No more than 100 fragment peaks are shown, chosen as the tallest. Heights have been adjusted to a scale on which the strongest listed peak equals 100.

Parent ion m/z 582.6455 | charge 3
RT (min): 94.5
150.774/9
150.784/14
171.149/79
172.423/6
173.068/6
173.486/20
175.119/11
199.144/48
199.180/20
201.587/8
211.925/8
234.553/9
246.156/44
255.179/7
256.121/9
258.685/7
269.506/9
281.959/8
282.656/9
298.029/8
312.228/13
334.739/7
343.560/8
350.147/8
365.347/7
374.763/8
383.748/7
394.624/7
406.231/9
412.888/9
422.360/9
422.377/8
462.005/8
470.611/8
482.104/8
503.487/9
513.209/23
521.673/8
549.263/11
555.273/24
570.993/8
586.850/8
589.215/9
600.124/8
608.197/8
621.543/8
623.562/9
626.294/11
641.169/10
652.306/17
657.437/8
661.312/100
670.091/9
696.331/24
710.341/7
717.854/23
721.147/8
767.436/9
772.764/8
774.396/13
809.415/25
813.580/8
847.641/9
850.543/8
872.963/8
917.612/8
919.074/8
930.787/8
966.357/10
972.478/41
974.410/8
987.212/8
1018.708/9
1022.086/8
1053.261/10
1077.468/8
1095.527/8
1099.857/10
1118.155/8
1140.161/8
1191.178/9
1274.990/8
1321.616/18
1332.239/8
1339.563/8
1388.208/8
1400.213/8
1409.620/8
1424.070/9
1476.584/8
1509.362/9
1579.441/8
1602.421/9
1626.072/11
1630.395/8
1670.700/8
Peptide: VVIIPDHYIFTSDAR - firm
Mods: none; Molecular formula: C81H124N20O23; Calculated monoisotopic mass: 1744.9148 Da; Error: -0.1 ppm; Matched intensity: 44%; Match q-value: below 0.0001; Protein match: Aconitase/3-isopropylmalate dehydratase large subunit alpha/beta/alpha domain-containing protein (CHLRE_01g004500v5, A8JG03); Taxon: Chlamydomonas reinhardtii; Observed mass: 1744.915 Da; Order not shown by the fragments: P5-D6, T11-D13
Assigned peaks: 171.149 [a2+]; 175.119 [y1+]; 199.144 [b2+]; 246.156 [y2+]; 312.228 [b3+]; 350.147 [PDH internal]; 513.209 [PDHY internal]; 549.263 [y5+]; 555.273 [y9++]; 626.294 [PDHYI internal]; 652.306 [y11-H2O++]; 661.312 [y11++]; 696.331 [y6+]; 717.854 [y12++]; 774.396 [y13++]; 809.415 [y7+]; 972.478 [y8+]; 1321.616 [y11+]

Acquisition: Source species: Chlamydomonas reinhardtii. Experimental condition: material: soluble secretome of mating gametes; extract: SDS-PAGE gel slice, tryptic digest. Proteins were subjected to digestion with trypsin. Spectra were acquired on Orbitrap Fusion.